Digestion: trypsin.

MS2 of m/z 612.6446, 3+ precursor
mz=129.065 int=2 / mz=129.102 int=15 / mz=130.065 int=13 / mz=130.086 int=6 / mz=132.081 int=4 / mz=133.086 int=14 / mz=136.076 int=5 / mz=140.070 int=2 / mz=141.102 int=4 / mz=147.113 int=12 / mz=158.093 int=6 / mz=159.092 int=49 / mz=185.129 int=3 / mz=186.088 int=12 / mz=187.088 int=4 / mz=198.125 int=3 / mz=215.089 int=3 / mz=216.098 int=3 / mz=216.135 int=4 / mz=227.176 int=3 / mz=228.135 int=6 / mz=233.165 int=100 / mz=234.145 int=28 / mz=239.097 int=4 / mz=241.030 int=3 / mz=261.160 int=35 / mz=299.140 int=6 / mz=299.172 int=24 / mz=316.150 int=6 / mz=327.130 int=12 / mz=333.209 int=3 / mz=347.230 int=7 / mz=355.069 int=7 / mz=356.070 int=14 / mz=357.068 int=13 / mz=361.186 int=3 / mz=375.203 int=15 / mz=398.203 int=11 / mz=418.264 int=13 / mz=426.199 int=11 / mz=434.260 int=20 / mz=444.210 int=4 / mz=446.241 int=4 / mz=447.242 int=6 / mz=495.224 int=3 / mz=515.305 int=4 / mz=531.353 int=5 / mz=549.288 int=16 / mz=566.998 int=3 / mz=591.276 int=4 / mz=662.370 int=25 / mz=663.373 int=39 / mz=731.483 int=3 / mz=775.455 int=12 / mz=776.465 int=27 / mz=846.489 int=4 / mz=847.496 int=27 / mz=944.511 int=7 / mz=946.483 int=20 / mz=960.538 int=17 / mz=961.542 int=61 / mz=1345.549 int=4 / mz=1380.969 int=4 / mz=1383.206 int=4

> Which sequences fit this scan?
ETNVFLWGDDQIALSK, probability 0.99

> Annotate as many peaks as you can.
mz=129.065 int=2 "none" / mz=129.102 int=15 "y1-H2O" / mz=130.065 int=13 "none" / mz=130.086 int=6 "y1-NH3" / mz=132.081 int=4 "none" / mz=133.086 int=14 "none" / mz=136.076 int=5 "none" / mz=140.070 int=2 "none" / mz=141.102 int=4 "none" / mz=147.113 int=12 "y1" / mz=158.093 int=6 "none" / mz=159.092 int=49 "immonium W" / mz=185.129 int=3 "none" / mz=186.088 int=12 "none" / mz=187.088 int=4 "none" / mz=198.125 int=3 "none" / mz=215.089 int=3 "none" / mz=216.098 int=3 "none" / mz=216.135 int=4 "y2-H2O" / mz=227.176 int=3 "none" / mz=228.135 int=6 "none" / mz=233.165 int=100 "none" / mz=234.145 int=28 "y2" / mz=239.097 int=4 "none" / mz=241.030 int=3 "none" / mz=261.160 int=35 "none" / mz=299.140 int=6 "none" / mz=299.172 int=24 "none" / mz=316.150 int=6 "none" / mz=327.130 int=12 "b3-H2O" / mz=333.209 int=3 "none" / mz=347.230 int=7 "y3" / mz=355.069 int=7 "none" / mz=356.070 int=14 "none" / mz=357.068 int=13 "none" / mz=361.186 int=3 "int NVF" / mz=375.203 int=15 "none" / mz=398.203 int=11 "none" / mz=418.264 int=13 "y4" / mz=426.199 int=11 "b4-H2O" / mz=434.260 int=20 "none" / mz=444.210 int=4 "b4" / mz=446.241 int=4 "none" / mz=447.242 int=6 "int FLW" / mz=495.224 int=3 "none" / mz=515.305 int=4 "none" / mz=531.353 int=5 "y5" / mz=549.288 int=16 "none" / mz=566.998 int=3 "none" / mz=591.276 int=4 "b5" / mz=662.370 int=25 "none" / mz=663.373 int=39 "none" / mz=731.483 int=3 "none" / mz=775.455 int=12 "none" / mz=776.465 int=27 "none" / mz=846.489 int=4 "none" / mz=847.496 int=27 "none" / mz=944.511 int=7 "none" / mz=946.483 int=20 "y9" / mz=960.538 int=17 "none" / mz=961.542 int=61 "none" / mz=1345.549 int=4 "none" / mz=1380.969 int=4 "none" / mz=1383.206 int=4 "none"

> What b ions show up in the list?
b4 and b5.

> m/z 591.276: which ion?
m/z 591.276 is labelled b5, which refers to the first 5 residues (ETNVF), charge 1+.

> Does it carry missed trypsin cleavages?
No site was missed.

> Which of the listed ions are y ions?
y1, y2, y3, y4, y5 and y9.